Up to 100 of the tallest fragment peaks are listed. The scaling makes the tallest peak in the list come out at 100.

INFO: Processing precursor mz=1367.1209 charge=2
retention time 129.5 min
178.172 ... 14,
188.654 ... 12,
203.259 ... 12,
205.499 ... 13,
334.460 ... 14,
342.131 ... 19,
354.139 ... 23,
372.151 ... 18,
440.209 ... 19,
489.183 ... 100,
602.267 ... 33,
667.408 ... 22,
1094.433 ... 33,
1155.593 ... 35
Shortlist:
1. EANGLPIMESNC[Carbamidomethyl]FDPSKIQLPEDE (60%)
Measured neutral mass: 2732.227 Da
Fragment matches: 342.131 (PED internal) | 354.139 (b4-18) | 372.151 (b4) | 489.183 (y4) | 602.267 (y5) | 1155.593 (y10)

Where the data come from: Organism of origin: Homo sapiens. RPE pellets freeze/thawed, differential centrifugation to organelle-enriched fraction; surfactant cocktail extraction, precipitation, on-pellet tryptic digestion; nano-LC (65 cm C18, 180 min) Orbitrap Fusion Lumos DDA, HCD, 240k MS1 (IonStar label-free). Protease used: trypsin. Instrument for these spectra: Orbitrap Fusion Lumos.